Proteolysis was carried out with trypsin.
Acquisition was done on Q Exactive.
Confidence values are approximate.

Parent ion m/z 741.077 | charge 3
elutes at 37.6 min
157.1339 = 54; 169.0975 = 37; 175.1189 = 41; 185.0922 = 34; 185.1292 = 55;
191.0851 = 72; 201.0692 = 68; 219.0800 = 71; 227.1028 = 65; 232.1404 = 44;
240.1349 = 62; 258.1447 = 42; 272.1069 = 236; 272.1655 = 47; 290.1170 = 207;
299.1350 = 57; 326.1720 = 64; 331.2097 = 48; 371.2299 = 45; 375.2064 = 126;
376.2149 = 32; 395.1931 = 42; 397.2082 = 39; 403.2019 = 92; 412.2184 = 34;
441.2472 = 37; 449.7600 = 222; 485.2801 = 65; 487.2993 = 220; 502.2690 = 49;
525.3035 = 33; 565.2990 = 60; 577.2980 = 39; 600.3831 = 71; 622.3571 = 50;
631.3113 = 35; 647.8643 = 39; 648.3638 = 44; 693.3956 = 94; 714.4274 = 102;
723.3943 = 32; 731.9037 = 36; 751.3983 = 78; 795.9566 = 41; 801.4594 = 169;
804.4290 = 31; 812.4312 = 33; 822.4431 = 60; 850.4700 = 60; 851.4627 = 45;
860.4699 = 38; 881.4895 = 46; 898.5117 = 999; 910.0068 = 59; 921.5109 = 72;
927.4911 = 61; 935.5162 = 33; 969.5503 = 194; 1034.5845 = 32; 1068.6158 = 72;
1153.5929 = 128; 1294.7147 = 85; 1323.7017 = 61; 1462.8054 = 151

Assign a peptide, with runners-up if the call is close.
MSAIVEKPAPEVAPSNLGVVGR
Chance of being right: 99%

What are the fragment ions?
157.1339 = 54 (int AI-CO); 169.0975 = 37 (int PA); 175.1189 = 41 (y1); 185.0922 = 34 (int PS); 185.1292 = 55 (int AI);
191.0851 = 72 (a2); 201.0692 = 68 (b2-H2O); 219.0800 = 71 (b2); 227.1028 = 65 (int PE); 232.1404 = 44 (y2);
240.1349 = 62 (int EK-H2O); 258.1447 = 42 (int EK); 272.1069 = 236 (b3-H2O); 272.1655 = 47 (n/a); 290.1170 = 207 (b3);
299.1350 = 57 (int PSN); 326.1720 = 64 (int PEV); 331.2097 = 48 (y3); 371.2299 = 45 (int SAIV); 375.2064 = 126 (a4);
376.2149 = 32 (n/a); 395.1931 = 42 (int PAPE); 397.2082 = 39 (int APEV); 403.2019 = 92 (b4); 412.2184 = 34 (int PSNL);
441.2472 = 37 (y9-NH3(2+)); 449.7600 = 222 (y9(2+)); 485.2801 = 65 (y10(2+)); 487.2993 = 220 (y5); 502.2690 = 49 (b5);
525.3035 = 33 (n/a); 565.2990 = 60 (int PAPEVA); 577.2980 = 39 (b11(2+)); 600.3831 = 71 (y6); 622.3571 = 50 (n/a);
631.3113 = 35 (b6); 647.8643 = 39 (y13(2+)); 648.3638 = 44 (y13(2+) isotope); 693.3956 = 94 (n/a); 714.4274 = 102 (y7);
723.3943 = 32 (y15-NH3(2+)); 731.9037 = 36 (y15(2+)); 751.3983 = 78 (n/a); 795.9566 = 41 (y16(2+)); 801.4594 = 169 (y8);
804.4290 = 31 (n/a); 812.4312 = 33 (n/a); 822.4431 = 60 (n/a); 850.4700 = 60 (n/a); 851.4627 = 45 (y17-H2O(2+));
860.4699 = 38 (y17(2+)); 881.4895 = 46 (y9-NH3); 898.5117 = 999 (y9); 910.0068 = 59 (y18(2+)); 921.5109 = 72 (n/a);
927.4911 = 61 (b9); 935.5162 = 33 (n/a); 969.5503 = 194 (y10); 1034.5845 = 32 (n/a); 1068.6158 = 72 (y11);
1153.5929 = 128 (b11); 1294.7147 = 85 (y13); 1323.7017 = 61 (b13); 1462.8054 = 151 (y15)

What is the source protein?
UTP--glucose-1-phosphate uridylyltransferase (VL15_06475, A0A0J5XEN3, Burkholderia cepacia), residues 186 to 207; number of other genes with the same peptide: 12.

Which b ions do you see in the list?
b2, b3, b4, b5, b6, b9, b11 and b13.

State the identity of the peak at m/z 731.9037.
The peak at m/z 731.9037 is assigned to y15(2+), which represents the last 15 residues (PAPEVAPSNLGVVGR), charge 2+.